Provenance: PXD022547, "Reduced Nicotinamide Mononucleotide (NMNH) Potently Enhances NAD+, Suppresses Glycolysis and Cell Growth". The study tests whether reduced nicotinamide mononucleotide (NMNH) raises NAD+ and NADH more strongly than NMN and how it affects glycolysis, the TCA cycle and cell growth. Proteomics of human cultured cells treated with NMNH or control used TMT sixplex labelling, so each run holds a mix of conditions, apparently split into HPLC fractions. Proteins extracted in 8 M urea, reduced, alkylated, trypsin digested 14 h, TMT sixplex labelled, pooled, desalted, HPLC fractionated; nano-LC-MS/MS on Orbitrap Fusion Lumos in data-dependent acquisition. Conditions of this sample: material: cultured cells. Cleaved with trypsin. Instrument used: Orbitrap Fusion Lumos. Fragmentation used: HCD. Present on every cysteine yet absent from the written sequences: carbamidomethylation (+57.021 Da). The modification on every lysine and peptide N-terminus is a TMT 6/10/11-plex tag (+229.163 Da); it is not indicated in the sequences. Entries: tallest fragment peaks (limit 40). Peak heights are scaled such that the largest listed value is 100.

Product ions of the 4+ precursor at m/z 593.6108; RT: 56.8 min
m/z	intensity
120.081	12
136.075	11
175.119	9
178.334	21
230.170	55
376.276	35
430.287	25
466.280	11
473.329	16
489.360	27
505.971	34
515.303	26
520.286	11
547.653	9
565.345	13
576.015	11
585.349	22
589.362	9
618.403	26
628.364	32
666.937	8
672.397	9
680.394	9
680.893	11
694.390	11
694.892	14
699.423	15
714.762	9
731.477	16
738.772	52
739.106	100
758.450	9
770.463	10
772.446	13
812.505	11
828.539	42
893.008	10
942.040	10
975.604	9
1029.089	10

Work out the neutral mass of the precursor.
It is 2370.414 Da, since (m/z − 1.00728) × 4 gives that value.

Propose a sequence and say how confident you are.
KCYEKFPLELK
P(correct): 0.99
Other candidates: none

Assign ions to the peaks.
| m/z | ion |
|---|---|
| 120.081 | F immonium |
| 136.075 | Y immonium |
| 230.170 | tag ion |
| 376.276 | y1+ |
| 466.280 | b5+++ |
| 489.360 | y2+ |
| 515.303 | b6+++ |
| 520.286 | b4++ |
| 547.653 | b7+++ |
| 585.349 | b8+++ |
| 618.403 | y3+ |
| 628.364 | b9+++ |
| 666.937 | y7++ |
| 772.446 | b6++ |
| 828.539 | y5+ |
| 893.008 | y10++ |
| 942.040 | b9++ |
| 975.604 | y6+ |